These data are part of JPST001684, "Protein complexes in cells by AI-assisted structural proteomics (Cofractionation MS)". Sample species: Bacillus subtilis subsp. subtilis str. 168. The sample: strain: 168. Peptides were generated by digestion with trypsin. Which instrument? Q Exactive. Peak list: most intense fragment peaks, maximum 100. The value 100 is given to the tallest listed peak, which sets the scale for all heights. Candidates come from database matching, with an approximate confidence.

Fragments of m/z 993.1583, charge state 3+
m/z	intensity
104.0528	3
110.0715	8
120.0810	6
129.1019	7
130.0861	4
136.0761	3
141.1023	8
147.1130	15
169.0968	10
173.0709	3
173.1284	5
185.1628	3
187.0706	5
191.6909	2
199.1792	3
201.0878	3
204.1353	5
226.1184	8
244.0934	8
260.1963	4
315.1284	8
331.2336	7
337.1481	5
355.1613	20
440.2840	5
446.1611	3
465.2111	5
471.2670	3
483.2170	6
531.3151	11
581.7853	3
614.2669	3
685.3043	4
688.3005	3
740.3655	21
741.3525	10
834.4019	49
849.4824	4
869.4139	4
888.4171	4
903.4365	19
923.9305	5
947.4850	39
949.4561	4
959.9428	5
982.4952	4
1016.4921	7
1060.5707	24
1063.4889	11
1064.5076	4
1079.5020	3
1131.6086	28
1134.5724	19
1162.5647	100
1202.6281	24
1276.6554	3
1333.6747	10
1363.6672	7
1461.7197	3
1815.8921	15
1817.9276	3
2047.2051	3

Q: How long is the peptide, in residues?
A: 29 residues long.

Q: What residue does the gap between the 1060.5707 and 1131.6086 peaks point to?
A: Gap 71.0379: alanine (A), residue mass 71.0371.

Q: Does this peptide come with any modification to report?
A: Negative.

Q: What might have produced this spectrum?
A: KRGEFMNEAVPAGEGAMAAILGMDAEALK, probability 99%

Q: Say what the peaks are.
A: 147.1130: y1+; 260.1963: y2+; 331.2336: y3+; 531.3151: y5+; 834.4019: y8+; 947.4850: y9+; 1060.5707: y10+; 1131.6086: y11+; 1333.6747: y13+; 1815.8921: y19+; 471.2670: b4+; 1063.4889: b9+; 1162.5647: b10+; 581.7853: b10++; 888.4171: b17++; 923.9305: b18++; 129.1019: y1-H2O+; 130.0861: y1-NH3+; 1134.5724: a10+; 141.1023: internal PA-CO; 169.0968: internal PA; 187.0706: internal GE; 201.0878: internal EA; 226.1184: internal PAG; 244.0934: internal NE; 315.1284: internal NEA; 355.1613: internal PAGE; 483.2170: internal PAGEGA; 104.0528: immonium M; 120.0810: immonium F

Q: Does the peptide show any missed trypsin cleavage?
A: The enzyme failed to cut after K1 and R2, giving a count of 2.